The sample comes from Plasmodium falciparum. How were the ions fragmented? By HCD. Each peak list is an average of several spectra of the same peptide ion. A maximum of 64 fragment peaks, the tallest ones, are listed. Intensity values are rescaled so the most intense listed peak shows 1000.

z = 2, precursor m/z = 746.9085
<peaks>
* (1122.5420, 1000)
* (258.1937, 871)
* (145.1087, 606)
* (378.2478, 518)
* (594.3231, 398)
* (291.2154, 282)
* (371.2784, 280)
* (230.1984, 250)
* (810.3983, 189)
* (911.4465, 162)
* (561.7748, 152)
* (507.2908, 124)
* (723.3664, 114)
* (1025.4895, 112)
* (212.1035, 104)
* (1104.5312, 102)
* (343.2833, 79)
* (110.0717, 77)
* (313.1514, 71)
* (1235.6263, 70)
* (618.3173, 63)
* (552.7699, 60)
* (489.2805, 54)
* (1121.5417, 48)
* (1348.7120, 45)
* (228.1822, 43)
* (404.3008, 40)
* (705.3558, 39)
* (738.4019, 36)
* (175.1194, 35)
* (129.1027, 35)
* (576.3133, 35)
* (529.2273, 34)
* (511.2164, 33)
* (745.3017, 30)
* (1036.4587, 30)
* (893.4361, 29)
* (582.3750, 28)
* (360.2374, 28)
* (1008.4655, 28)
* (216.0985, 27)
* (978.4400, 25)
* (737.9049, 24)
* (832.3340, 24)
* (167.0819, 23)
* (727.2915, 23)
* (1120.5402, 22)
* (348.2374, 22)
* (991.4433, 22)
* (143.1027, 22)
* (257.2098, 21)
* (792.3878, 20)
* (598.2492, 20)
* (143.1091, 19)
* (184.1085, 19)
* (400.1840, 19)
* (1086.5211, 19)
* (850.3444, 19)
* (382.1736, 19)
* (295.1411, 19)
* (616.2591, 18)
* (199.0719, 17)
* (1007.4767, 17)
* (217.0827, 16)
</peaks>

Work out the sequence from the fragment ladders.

The 2+ precursor at m/z 746.9085 corresponds to a neutral mass of 1491.802 Da.

We read the y series from the C-terminus, starting from water plus a proton (19.018):
y1 291.2154: +272.1976 = K(+144.10)
y2 378.2478: +87.0324 = S
y3 507.2908: +129.0430 = E
y4 594.3231: +87.0323 = S
y5 723.3664: +129.0433 = E
y6 810.3983: +87.0319 = S
y7 911.4465: +101.0482 = T
y8 1025.4895: +114.0430 = N
y9 1122.5420: +97.0525 = P
y10 1235.6263: +113.0843 = L/I
What remains between the final y ion and the whole peptide (MH+)? 257.18 = L/I with the terminal +144.10

b ladder from the N-terminus, baseline proton = 1.007:
b1 258.1937: +257.1864 = L/I with the terminal +144.10
b2 371.2784: +113.0847 = L/I
b4 582.3750: +211.0966 = maybe N + P; order not shown

The peptide comes out as [iTRAQ4plex]-LIPNTSESESK[iTRAQ4plex], calculated mass 1491.802 Da. The mass differences alone cannot distinguish L from I.

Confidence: confident
Fragment ions: 145.1087 [intact tag] | 184.1085 [PN-28 internal] | 199.0719 [SE-18 internal] | 212.1035 [PN internal] | 216.0985 [NT internal] | 217.0827 [SE internal] | 230.1984 [a1] | 258.1937 [b1] | 291.2154 [y1] | 295.1411 [PNT-18 internal] | 313.1514 [PNT internal] | 343.2833 [a2] | 360.2374 [y2-18] | 371.2784 [b2] | 378.2478 [y2] | 400.1840 [PNTS internal] | 489.2805 [y3-18] | 507.2908 [y3] | 529.2273 [PNTSE internal] | 552.7699 [y9-18(2+)] | 561.7748 [y9(2+)] | 576.3133 [y4-18] | 582.3750 [b4] | 594.3231 [y4] | 616.2591 [PNTSES internal] | 618.3173 [y10(2+)] | 705.3558 [y5-18] | 723.3664 [y5] | 737.9049 [p-18(2+)] | 738.4019 [p-17(2+)] | 792.3878 [y6-18] | 810.3983 [y6] | 893.4361 [y7-18] | 911.4465 [y7] | 1007.4767 [y8-18] | 1008.4655 [y8-17] | 1025.4895 [y8] | 1104.5312 [y9-18] | 1122.5420 [y9] | 1235.6263 [y10]